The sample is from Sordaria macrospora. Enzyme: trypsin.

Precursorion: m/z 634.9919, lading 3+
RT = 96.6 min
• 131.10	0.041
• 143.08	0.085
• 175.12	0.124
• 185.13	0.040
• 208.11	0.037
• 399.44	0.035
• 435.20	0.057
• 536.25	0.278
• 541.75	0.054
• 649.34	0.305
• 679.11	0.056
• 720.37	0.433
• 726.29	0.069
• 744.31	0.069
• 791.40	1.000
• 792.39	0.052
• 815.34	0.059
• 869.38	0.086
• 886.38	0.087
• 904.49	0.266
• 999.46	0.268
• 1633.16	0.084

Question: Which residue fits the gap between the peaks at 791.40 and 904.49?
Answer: The step is 113.09; leucine or isoleucine (L/I) has residue mass 113.08 and matches it.

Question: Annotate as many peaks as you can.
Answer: {"175.12": "y1+", "435.20": "y3+", "536.25": "y4+", "649.34": "y5+", "720.37": "y6+", "791.40": "y7+", "904.49": "y8+", "143.08": "b2+", "744.31": "b9+", "815.34": "b10+", "886.38": "b11+", "999.46": "b12+", "185.13": "int AL"}

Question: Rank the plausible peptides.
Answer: AAEDGSGVGAALIAALTMER (prob. 99%)

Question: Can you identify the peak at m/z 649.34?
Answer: The identity of the m/z 649.34 peak is y5+: the last 5 residues (LTMER), charge 1+.

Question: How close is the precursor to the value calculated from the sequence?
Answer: The theoretical m/z is 634.9912, which gives an error of +1.2 ppm.